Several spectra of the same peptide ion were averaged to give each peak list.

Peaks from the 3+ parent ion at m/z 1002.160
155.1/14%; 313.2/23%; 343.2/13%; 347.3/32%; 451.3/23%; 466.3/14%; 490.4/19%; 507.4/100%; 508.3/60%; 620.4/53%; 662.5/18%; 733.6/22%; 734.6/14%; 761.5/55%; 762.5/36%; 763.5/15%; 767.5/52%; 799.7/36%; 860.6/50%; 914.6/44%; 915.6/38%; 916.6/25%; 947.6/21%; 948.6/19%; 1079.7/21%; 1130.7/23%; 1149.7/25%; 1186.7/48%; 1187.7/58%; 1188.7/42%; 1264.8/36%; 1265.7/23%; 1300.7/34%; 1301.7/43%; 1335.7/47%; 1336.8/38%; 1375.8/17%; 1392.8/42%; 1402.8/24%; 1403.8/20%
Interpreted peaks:
  347.3 y3 +TVK
  507.4 y4 +C(+57.02)
  620.4 y5 +I
  767.5 y6 +F
  914.6 y7 +F
  1186.7 y10 +GSQ
  1300.7 y11 +N
  451.3 b4
  662.5 b7 +GPG
  761.5 b8 +V
  860.6 b9 +V
  947.6 b10 +S
  1149.7 b12 +MA
  1264.8 b13 +N(+0.98)
  1335.7 b14 +A
  1392.8 b15 +G
  490.4 b5-18
  1375.8 b15-17
  733.6 a8
  1265.7 b13 isotope
  1336.8 b14 isotope
First choice: LVHTGPGVVSMAN(+0.98)AGPNTNGSQFFIC(+57.02)TVK, probability 0.85 or LVHTGPGVVSMANAGPNTN(+0.98)GSQFFIC(+57.02)TVK, probability 0.10
Too few site-determining ions to place the modification firmly.
Modifications: deamidation on N13 and carbamidomethylation on C26 | Molecular formula: C131H206N36O41S2 | Calculated monoisotopic mass: 3003.4583 Da | Backbone bonds with an ion: 16 of 28

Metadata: Organism: Zea mays. Frag. method: HCD. Fragment masses are of low resolution, good to about 0.5 m/z.